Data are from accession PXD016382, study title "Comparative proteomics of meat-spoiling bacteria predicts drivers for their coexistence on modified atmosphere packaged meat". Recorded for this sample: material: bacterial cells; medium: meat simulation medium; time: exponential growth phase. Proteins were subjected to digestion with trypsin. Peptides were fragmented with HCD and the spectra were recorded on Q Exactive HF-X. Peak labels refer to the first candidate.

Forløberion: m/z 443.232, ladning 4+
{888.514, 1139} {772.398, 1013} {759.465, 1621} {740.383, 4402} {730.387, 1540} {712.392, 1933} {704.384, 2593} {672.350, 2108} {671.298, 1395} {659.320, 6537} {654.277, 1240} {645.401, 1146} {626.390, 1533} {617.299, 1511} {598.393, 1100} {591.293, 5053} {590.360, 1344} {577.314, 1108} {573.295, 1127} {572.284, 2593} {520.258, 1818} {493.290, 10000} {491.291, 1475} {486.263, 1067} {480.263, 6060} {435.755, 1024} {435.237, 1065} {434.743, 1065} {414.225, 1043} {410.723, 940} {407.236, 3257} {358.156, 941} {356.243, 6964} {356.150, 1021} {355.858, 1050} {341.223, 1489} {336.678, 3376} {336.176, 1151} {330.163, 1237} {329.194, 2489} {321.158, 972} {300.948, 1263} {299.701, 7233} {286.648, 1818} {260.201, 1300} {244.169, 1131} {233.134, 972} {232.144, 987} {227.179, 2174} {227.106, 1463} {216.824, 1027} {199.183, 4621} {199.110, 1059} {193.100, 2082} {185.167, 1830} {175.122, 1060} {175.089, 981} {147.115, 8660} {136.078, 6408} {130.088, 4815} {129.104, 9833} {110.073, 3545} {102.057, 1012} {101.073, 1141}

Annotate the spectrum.
- 101.073: immonium Q
- 102.057: immonium E
- 110.073: immonium H
- 129.104: y1-H2O
- 130.088: y1-NH3
- 136.078: immonium Y
- 147.115: y1
- 193.100: a2
- 260.201: y2
- 329.194: y8³⁺
- 330.163: a3
- 356.150: internal PEE
- 358.156: b3
- 435.755: y7-H2O²⁺
- 493.290: y8²⁺
- 654.277: b6-NH3
- 671.298: b6
- 759.465: y6
- 888.514: y7

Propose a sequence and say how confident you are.
GYHQQGNPEEKEIIK
Estimated probability: 0.99

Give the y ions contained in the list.
y1, y2, y6, y7 and y8.

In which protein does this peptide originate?
4-hydroxy-tetrahydrodipicolinate reductase (dapB, A0AAW9JVA2, Carnobacterium maltaromaticum), residues 177 to 191.

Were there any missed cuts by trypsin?
The chain stayed uncut after K11, which makes 1.

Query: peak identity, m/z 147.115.
The peak at m/z 147.115 is assigned to y1, which represents the last residue (K), charge 1+.